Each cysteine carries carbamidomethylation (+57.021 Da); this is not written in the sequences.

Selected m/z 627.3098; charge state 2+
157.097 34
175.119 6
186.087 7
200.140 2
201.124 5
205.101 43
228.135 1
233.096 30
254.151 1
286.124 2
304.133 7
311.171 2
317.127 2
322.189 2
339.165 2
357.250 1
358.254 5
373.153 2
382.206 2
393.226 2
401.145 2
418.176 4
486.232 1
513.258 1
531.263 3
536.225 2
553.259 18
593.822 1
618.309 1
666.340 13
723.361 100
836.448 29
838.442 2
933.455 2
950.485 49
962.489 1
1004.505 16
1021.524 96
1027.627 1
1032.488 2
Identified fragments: 175.119 is y1, 322.189 is y2, 393.226 is y3, 553.259 is y4, 666.340 is y5, 723.361 is y6, 836.448 is y7, 950.485 is y8, 1021.524 is y9, 233.096 is b2, 304.133 is b3, 418.176 is b4, 531.263 is b5, 536.225 is y4-17, 933.455 is y8-17, 1004.505 is y9-17, 286.124 is b3-18, 401.145 is b4-17, 205.101 is a2, 618.309 is precursor-18(2+), 186.087 is internal AN, 200.140 is internal NL-28, 228.135 is internal NL, 317.127 is internal MAN
Sequence: TMANLGLCAFR, confident, 99%
Modified residues: only the fixed ones
Molecular formula: C53H88N16O15S2
Calculated monoisotopic mass: 1252.6056 Da
Matched intensity: 87%
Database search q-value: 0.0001
Measured neutral mass: 1252.605 Da

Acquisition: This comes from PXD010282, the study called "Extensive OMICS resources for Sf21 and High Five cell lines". The study's record names Spodoptera frugiperda and Trichoplusia ni. Recorded for this sample: strain: High Five; material: cells; extract: tryptic peptides, high pH reversed-phase prefractionated; method: MaxQuant Andromeda peak list, HCD FTMS. Proteolytic enzyme: trypsin. Fragment m/z values are singly charged equivalents where a charge could be assigned, and as recorded otherwise.